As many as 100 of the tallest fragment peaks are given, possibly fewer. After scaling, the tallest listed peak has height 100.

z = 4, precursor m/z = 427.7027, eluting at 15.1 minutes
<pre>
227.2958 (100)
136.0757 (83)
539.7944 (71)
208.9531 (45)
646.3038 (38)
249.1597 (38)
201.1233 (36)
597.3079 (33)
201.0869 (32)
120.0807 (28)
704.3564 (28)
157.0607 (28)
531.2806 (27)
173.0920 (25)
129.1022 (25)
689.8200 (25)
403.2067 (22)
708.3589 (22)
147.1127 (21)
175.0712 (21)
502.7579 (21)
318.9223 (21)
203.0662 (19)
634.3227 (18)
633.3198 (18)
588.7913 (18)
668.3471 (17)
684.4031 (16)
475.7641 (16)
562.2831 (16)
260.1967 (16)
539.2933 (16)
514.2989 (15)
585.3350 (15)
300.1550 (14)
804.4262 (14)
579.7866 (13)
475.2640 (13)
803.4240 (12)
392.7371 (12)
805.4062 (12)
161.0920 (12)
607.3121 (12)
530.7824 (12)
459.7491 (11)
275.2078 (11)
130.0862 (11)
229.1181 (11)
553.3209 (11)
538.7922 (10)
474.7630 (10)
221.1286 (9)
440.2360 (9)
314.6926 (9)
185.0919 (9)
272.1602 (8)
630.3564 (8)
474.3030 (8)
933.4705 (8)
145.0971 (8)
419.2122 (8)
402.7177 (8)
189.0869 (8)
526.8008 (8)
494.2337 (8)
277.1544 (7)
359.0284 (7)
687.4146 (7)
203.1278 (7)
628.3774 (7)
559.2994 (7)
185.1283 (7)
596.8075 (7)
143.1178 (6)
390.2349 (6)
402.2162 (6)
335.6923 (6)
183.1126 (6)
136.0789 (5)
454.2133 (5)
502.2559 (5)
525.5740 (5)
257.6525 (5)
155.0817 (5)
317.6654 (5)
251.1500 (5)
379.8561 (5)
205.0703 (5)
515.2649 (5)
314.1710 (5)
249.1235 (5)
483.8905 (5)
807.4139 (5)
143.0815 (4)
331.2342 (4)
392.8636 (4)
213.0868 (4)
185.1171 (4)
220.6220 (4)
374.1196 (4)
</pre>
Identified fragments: a2 (201.12), y3++ (220.62), b2 (229.12), y9+++ (392.86), y6++ (403.21), y3 (440.24), y7++ (459.75), y8-H2O++ (515.26), y4 (553.32), y9-H2O++ (579.79), y9++ (588.79), y10++ (646.30), y5 (668.35), y11++ (689.82), y6 (805.41)
What it could be: {"VETSDEEIHDLHQR": "99%"}
Modifications: none
Calculated monoisotopic mass: 1706.7860 Da
Matched intensity: 16%
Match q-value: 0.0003
Protein: Epoxide hydrolase 1 (EPHX1, P07099)
Measured neutral mass: 1706.782 Da

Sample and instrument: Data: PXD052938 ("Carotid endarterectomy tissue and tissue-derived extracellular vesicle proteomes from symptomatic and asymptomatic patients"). Source organism: Homo sapiens. Cleaved with trypsin. Tandem mass spectra were obtained on Orbitrap Exploris 480 by means of HCD fragmentation.